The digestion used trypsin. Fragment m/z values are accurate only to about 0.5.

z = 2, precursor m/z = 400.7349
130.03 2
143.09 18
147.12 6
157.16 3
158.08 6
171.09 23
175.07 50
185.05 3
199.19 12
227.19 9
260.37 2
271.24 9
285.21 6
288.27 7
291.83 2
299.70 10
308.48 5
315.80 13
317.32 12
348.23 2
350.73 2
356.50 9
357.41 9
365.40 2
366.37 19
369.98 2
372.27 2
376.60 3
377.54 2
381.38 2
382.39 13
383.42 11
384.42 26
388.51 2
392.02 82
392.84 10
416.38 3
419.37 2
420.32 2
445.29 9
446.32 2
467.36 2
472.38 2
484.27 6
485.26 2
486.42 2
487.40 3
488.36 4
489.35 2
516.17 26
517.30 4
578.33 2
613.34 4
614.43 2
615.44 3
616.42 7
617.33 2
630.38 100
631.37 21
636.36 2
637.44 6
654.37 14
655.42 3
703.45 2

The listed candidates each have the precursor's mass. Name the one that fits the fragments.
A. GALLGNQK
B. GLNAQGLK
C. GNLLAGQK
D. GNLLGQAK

B (GLNAQGLK). Matched b and y fragment ions: 4 for A, 13 for B, 5 for C and 5 for D.

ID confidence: 99%
Assigned peaks: 147.12 -> y1, 317.32 -> y3, 445.29 -> y4, 630.38 -> y6, 315.80 -> y6++, 372.27 -> y7++, 171.09 -> b2, 285.21 -> b3, 484.27 -> b5, 654.37 -> b7, 130.03 -> y1-NH3, 613.34 -> y6-NH3, 636.36 -> b7-H2O, 637.44 -> b7-NH3, 143.09 -> a2, 392.02 -> parent-H2O++, 446.32 -> y4 iso1, 485.26 -> b5 iso1, 631.37 -> y6 iso1, 655.42 -> b7 iso1